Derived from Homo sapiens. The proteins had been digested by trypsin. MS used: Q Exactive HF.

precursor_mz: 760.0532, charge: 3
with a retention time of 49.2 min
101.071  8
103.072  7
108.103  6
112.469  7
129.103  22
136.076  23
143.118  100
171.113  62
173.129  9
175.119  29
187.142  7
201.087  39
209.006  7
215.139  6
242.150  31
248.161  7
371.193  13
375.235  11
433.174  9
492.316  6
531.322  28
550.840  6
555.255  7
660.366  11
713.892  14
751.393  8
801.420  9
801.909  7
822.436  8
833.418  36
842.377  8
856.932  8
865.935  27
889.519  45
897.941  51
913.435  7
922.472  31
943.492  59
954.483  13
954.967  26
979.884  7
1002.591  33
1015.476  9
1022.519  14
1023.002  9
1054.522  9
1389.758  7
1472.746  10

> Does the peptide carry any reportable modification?
Yes, the peptide bears oxidation on M8 and carbamidomethylation on C9.

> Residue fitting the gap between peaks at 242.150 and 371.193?
Peak-to-peak difference 129.043; matches glutamate (E), residue mass 129.043.

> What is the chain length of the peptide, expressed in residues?
20 residues in total.

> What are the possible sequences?
AVAEIEEM(+15.99)C(+57.02)NILKTEGVTVR
Confidence: 99%

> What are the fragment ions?
175.119: y1
375.235: y3
531.322: y5
660.366: y6
889.519: y8
1002.591: y9
1389.758: y12
833.418: y14++
897.941: y15++
954.483: y16++
1054.522: y18++
171.113: b2
242.150: b3
371.193: b4
801.420: y14-CH4SO++
865.935: y15-CH4SO++
1022.519: y18-CH4SO++
143.118: a2
201.087: internal AE

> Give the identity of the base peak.
The peak at m/z 143.118 belongs to a2, i.e. the first 2 residues (AV), charge 1+, minus CO.

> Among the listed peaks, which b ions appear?
b2, b3 and b4.

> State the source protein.
Glycine amidinotransferase, mitochondrial (GATM, P50440), residues 123 to 142.

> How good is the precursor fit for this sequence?
That is an error of +1.4 ppm, since the calculated m/z is 760.0521.